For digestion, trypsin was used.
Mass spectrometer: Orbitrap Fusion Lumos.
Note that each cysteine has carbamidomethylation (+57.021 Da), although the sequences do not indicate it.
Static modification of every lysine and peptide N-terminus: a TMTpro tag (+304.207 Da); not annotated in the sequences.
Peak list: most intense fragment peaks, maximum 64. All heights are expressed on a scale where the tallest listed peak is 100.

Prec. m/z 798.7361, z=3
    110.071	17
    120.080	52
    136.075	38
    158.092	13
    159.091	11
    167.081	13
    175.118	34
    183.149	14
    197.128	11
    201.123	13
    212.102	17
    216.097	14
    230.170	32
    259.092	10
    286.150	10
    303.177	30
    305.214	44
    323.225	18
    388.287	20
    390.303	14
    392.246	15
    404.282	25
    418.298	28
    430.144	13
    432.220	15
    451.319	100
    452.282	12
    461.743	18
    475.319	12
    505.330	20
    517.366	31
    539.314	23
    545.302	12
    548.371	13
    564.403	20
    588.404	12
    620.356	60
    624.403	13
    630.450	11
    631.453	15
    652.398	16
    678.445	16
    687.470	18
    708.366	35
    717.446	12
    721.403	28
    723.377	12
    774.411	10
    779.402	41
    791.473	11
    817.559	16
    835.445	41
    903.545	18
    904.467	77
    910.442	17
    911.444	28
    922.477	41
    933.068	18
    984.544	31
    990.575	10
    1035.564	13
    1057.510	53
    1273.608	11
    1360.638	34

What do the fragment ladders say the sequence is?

Neutral mass 2393.186 Da (precursor m/z 798.7361, 3+).

y-ion ladder, read starting at the C-terminus, from H2O plus a proton (19.018):
y1 175.118: +156.100 = R
y2 303.177: +128.059 = Q
y3 432.220: +129.043 = E
y4 545.302: +113.082 = L/I
y5 708.366: +163.064 = Y
y6 779.402: +71.036 = A
y7 910.442: +131.040 = M
y8 1057.510: +147.068 = F
Subtracting the last y ion from MH+: 1336.68 = a stretch that the mass alone does not identify

From a start of one proton (1.007), the b ions read from the N-terminal end:
b1 392.246: +391.239 = S with the terminal +304.21
b2 505.330: +113.084 = L/I
b3 620.356: +115.026 = D
b4 721.403: +101.047 = T
b5 835.445: +114.042 = N
b6 922.477: +87.032 = S
b7 1035.564: +113.087 = L/I

Given the precursor mass, the b ion at 1035.564 and the y ion at 1057.510 break bonds that are 302.13 apart: a stretch that the mass alone does not identify

Together the steps give SLDTNSL[gap 302.13]FMAYLEQR, with each open stretch written as its mass. Each L may be isoleucine.

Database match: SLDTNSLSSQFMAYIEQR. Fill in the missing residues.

Gap 302.13 -> SSQ (302.123)
Calculated mass 2393.186 Da; observed 2393.186 Da.

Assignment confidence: 99%
Peaks accounted for: 904.47 -> b6-H2O | 620.36 -> b3 | 1057.51 -> y8 | 120.08 -> imm. F | 305.21 -> intact tag | 835.45 -> b5 | 779.40 -> y6 | 922.48 -> b6 | 136.08 -> imm. Y | 708.37 -> y5 | 175.12 -> y1 | 303.18 -> y2 | 721.40 -> b4 | 505.33 -> b2 | 910.44 -> y7 | 432.22 -> y3 | 392.25 -> b1 | 216.10 -> int TN | 158.09 -> y1-NH3 | 1035.56 -> b7 | 201.12 -> int SL | 545.30 -> y4 | 286.15 -> y2-NH3
Probable second peptide in the scan: VLLGSEQGSLQLWNIK [z=3] - 451.32 -> y1 | 517.37 -> b2 | 564.40 -> y2 | 630.45 -> b3 | 678.45 -> y3 | 687.47 -> b4 | 903.55 -> b6